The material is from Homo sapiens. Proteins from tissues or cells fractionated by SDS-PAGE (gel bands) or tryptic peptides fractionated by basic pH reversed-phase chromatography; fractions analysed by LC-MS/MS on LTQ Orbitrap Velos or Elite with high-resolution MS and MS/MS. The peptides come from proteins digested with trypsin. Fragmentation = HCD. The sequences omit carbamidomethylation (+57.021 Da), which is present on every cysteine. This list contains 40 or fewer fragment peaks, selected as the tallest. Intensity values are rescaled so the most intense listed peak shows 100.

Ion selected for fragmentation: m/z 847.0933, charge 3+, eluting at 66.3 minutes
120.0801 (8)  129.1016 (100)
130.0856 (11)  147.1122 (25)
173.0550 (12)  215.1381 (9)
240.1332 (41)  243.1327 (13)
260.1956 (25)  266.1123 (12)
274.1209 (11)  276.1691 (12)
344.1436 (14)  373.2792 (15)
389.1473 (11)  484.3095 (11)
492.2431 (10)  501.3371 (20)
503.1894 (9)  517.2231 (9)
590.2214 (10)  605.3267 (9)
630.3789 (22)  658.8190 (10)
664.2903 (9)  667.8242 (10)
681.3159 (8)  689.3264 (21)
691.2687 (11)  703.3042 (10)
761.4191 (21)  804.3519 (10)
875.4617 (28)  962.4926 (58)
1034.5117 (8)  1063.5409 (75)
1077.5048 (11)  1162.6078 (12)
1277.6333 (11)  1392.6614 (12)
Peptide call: [Carbamyl]-EKSEFKLELDDVTSNMEQIIK, 99%
Modifications: carbamylation on the N-terminus
Molecular formula: C109H179N27O40S
Monoisotopic mass: 2538.2523 Da
Mass error: +2.3 ppm
Share of listed intensity explained: 79%
Bond coverage: 16 of 20
Observed mass: 2538.258 Da
Order not shown by the fragments: K2-E4, K6-E8
Fragment ions:
129.1016: y1-H2O
1063.5409: y9
962.4926: y8
875.4617: y7
147.1122: y1
260.1956: y2
630.3789: y5
761.4191: y6
689.3264: b11++
501.3371: y4
373.2792: y3
344.1436: int(LDD)
243.1327: int(LE)
276.1691: int(FK)
1392.6614: y12
1162.6078: y10
173.0550: b1
389.1473: int(MEQ)
484.3095: y4-NH3
1277.6333: y11
130.0856: y1-NH3
492.2431: int(KSEF)
664.2903: b5
215.1381: int(LE-CO)
503.1894: int(NMEQ)
517.2231: b4
120.0801: imm. F
1034.5117: b8